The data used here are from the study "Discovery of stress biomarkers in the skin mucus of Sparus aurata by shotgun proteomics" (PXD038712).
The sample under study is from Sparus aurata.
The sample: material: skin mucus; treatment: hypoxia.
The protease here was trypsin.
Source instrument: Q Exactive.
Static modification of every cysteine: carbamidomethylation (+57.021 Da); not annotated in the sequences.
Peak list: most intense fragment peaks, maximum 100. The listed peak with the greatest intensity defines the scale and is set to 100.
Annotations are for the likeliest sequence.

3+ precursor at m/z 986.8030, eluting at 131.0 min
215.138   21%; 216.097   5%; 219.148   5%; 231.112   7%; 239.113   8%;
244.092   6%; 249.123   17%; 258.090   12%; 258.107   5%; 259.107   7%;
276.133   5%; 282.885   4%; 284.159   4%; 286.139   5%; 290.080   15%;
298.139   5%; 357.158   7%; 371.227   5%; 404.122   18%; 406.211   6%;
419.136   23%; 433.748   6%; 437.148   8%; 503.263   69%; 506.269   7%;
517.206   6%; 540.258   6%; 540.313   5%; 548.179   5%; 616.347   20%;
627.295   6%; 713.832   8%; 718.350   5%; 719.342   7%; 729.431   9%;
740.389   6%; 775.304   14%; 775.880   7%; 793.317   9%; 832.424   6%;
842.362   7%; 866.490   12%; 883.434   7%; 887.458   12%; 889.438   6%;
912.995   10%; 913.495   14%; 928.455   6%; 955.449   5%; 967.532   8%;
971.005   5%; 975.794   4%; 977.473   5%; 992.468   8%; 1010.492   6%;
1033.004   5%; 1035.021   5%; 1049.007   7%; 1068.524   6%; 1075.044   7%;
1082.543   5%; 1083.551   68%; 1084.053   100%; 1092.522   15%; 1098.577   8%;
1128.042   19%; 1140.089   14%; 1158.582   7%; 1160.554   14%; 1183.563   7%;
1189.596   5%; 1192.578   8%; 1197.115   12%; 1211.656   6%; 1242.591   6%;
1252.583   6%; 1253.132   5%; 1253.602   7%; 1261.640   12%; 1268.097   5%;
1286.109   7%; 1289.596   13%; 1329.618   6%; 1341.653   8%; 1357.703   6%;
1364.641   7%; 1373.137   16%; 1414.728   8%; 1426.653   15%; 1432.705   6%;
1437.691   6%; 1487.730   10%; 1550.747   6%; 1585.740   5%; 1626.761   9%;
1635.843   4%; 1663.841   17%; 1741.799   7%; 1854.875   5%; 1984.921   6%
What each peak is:
y3 +CVK 406.211
y4 +P 503.263
y5 +L 616.347
y6 +I 729.431
y7 +H 866.490
y7²⁺ 433.748
y8 +T 967.532
y9 +M 1098.577
y10 +I 1211.656
y15²⁺ 912.995
y17²⁺ +ED 1035.021
y18²⁺ +P 1083.551
y19²⁺ +L 1140.089
y20²⁺ +N 1197.115
y21²⁺ +E 1261.640
y22²⁺ +C 1341.653
b3 +EFC 437.148
b6 +ENL 793.317
y18-NH3²⁺ 1075.044
y21-NH3²⁺ 1253.132
b2-H2O 259.107
b3-H2O 419.136
b4-H2O 548.179
b6-H2O 775.304
b21-H2O²⁺ 1268.097
a2 249.123
internal PCV 357.158
internal CEN 404.122
internal CENL 517.206
y15²⁺ isotope 913.495
y18²⁺ isotope 1084.053
Proposed peptide: EFCENLPEDSREQIIMTHILPCVK (90%)
Elemental formula: C127H204N34O41S3; Theoretical neutral mass: 2957.4085 Da; Precursor error: -7.2 ppm; Matched intensity: 50%; Cleavages seen: 15 of 23; Protein match: Protein phosphatase 2, regulatory subunit A, beta b (PPP2R1B, A0A671WF64); Position in protein: 355-378; Species: Sparus aurata; Measured neutral mass: 2957.387 Da; Order not shown by the fragments: E1-F2, E8-D9, S10-I14, C22-K24